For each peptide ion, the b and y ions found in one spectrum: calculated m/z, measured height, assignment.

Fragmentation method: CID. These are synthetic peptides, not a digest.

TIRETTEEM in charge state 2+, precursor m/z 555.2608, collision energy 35
215.139;12 b2
279.101;18 y2
301.169;1 b5^2+
371.240;25 b3
408.144;10 y3
416.214;9 b7^2+
448.195;5 y7^2+
480.735;100 b8^2+
500.283;13 b4
504.737;7 y8^2+
509.191;20 y4
601.330;21 b5
610.239;4 y5
702.378;29 b6
739.281;11 y6
831.421;88 b7
895.383;32 y7
960.463;83 b8
1008.467;1 y8

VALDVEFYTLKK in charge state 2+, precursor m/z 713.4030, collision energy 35
275.208;4 y2
284.197;4 b3
388.292;6 y3
399.224;12 b4
400.239;3 y6^2+
464.761;8 y7^2+
489.340;12 y4
498.292;12 b5
514.295;20 y8^2+
627.335;13 b6
628.350;100 y10^2+
640.350;5 b11^2+
652.403;20 y5
663.869;65 y11^2+
774.403;5 b7
799.471;31 y6
928.514;52 y7
937.467;4 b8
1027.582;28 y8
1038.514;5 b9
1142.609;30 y9
1151.598;4 b10
1255.693;14 y10
1279.693;7 b11
1326.730;2 y11

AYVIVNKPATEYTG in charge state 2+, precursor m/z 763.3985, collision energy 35
235.108;5 b2
334.176;17 b3
340.150;11 y3
443.263;1 b8^2+
447.260;18 b4
469.193;4 y4
490.738;1 y9^2+
529.306;1 b10^2+
540.272;1 y10^2+
546.329;30 b5
570.241;6 y5
593.827;19 b11^2+
596.814;3 y11^2+
641.278;1 y6
646.348;8 y12^2+
660.372;20 b6
675.359;38 b12^2+
725.882;100 b13^2+
738.330;40 y7
788.466;25 b7
866.425;15 y8
885.519;1 b8
956.556;12 b9
980.468;37 y9
1057.604;15 b10
1079.537;25 y10
1186.647;47 b11
1192.621;13 y11
1291.689;1 y12
1349.710;14 b12
1454.753;1 y13

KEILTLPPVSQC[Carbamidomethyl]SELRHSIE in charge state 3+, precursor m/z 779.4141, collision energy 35
243.121;1 y4^2+
258.145;2 b2
261.145;1 y2
293.184;1 b5^2+
321.172;1 y5^2+
348.177;1 y3
371.229;6 b3
377.714;1 y6^2+
398.252;1 b7^2+
442.235;2 y7^2+
446.779;1 b8^2+
484.313;6 b4
485.235;5 y4
496.313;1 b9^2+
565.767;2 y9^2+
585.361;5 b5
603.858;1 b11^2+
629.796;4 y10^2+
641.337;7 y5
673.312;6 y11^2+
698.445;27 b6
722.846;5 y12^2+
727.390;2 b13^2+
754.421;4 y6
771.372;10 y13^2+
795.497;1 b7
819.899;100 y14^2+
848.453;1 b15^2+
876.441;17 y15^2+
883.463;2 y7
892.550;1 b8
926.503;20 b16^2+
926.965;20 y16^2+
970.495;4 y8
983.507;25 y17^2+
991.619;3 b9
995.033;8 b17^2+
1038.549;3 b18^2+
1040.049;26 y18^2+
1078.651;2 b10
1095.091;1 b19^2+
1104.570;31 y19^2+
1130.526;3 y9
1206.709;1 b11
1258.584;2 y10
1345.616;1 y11
1366.740;1 b12
1444.685;1 y12
1453.772;1 b13
1541.738;1 y13
1582.815;1 b14
1638.790;3 y14

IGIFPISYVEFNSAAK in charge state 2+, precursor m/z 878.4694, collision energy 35
284.197;4 b3
289.187;1 y3
376.219;1 y4
431.265;6 b4
433.224;1 y8^2+
490.262;2 y5
528.318;3 b5
558.272;1 y10^2+
614.814;1 y11^2+
637.330;7 y6
641.402;6 b6
663.340;23 y12^2+
728.434;4 b7
736.875;46 y13^2+
766.373;11 y7
821.927;1 y15^2+
865.441;12 y8
891.497;2 b8
990.566;4 b9
1028.505;16 y9
1115.537;25 y10
1119.609;3 b10
1228.621;6 y11
1266.677;1 b11
1325.674;100 y12
1380.720;1 b12
1467.752;1 b13
1472.742;8 y13
1538.789;1 b14
1585.826;1 y14
1609.826;1 b15
1642.848;1 y15

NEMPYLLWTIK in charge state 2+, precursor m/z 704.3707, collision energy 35
244.093;13 b2
260.197;1 y2
361.245;4 y3
375.133;26 b3
468.781;1 y7^2+
472.186;1 b4
517.308;2 y8^2+
547.324;11 y4
582.828;17 y9^2+
635.249;1 b5
647.349;1 y10^2+
660.408;5 y5
748.333;3 b6
773.492;2 y6
861.417;7 b7
936.555;3 y7
1033.608;100 y8
1047.497;6 b8
1148.544;1 b9
1164.649;28 y9
1261.629;1 b10
1293.691;1 y10

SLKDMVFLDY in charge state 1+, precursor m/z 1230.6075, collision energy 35
410.192;1 y3
444.245;6 b4
557.261;4 y4
575.286;10 b5
656.329;7 y5
674.354;42 b6
787.370;3 y6
821.423;33 b7
902.396;2 y7
934.507;81 b8
1030.491;12 y8
1049.534;100 b9
1143.575;1 y9